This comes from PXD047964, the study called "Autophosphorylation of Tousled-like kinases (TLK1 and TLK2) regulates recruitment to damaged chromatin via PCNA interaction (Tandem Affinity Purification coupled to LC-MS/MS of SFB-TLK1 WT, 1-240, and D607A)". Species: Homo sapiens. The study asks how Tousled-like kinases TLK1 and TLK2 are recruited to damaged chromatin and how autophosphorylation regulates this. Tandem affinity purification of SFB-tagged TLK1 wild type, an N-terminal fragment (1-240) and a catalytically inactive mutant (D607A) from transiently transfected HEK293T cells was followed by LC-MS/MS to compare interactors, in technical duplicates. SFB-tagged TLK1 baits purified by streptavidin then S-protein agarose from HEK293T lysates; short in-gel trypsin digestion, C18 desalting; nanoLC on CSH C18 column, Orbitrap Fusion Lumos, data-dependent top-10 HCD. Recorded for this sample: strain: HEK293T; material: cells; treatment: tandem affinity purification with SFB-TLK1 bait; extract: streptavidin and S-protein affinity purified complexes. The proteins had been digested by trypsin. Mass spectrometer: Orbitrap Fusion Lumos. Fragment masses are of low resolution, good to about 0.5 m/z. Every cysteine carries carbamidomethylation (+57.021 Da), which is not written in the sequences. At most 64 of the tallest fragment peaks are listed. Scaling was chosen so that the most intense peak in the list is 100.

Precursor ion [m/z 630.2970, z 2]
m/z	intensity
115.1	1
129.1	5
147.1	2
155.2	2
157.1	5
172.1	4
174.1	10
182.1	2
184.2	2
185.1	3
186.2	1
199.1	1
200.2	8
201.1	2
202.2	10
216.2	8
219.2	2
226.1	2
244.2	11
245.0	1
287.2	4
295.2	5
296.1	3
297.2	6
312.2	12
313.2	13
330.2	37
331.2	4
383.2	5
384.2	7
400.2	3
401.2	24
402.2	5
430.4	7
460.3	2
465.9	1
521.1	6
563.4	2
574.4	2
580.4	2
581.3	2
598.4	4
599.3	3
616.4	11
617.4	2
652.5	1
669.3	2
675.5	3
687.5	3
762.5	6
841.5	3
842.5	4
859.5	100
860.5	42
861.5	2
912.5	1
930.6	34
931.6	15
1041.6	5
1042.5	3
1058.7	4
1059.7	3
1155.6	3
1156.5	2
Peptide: NSQAPSTNSEPK
Estimated confidence: 99%
Modified residues: none | Chemical formula: C50H82N16O22 | Precursor mass error: +0.4 ppm | Termini: one end was not made by the enzyme
Fragment matches: 129.1 is y1-H2O, 147.1 is y1, 174.1 is a2, 184.2 is b2-H2O, 185.1 is b2-NH3, 202.2 is b2, 226.1 is y2-H2O, 244.2 is y2, 312.2 is b3-H2O, 313.2 is b3-NH3, 330.2 is b3, 383.2 is b4-H2O, 384.2 is b4-NH3, 401.2 is b4, 402.2 is b4 iso1, 430.4 is y8++, 460.3 is y4, 574.4 is y5, 669.3 is b7-NH3, 675.5 is y6, 762.5 is y7, 841.5 is y8-H2O, 842.5 is y8-NH3, 859.5 is y8, 860.5 is y8 iso1, 912.5 is y9-H2O, 930.6 is y9, 931.6 is y9 iso1, 1041.6 is y10-NH3, 1042.5 is y10-NH3 iso1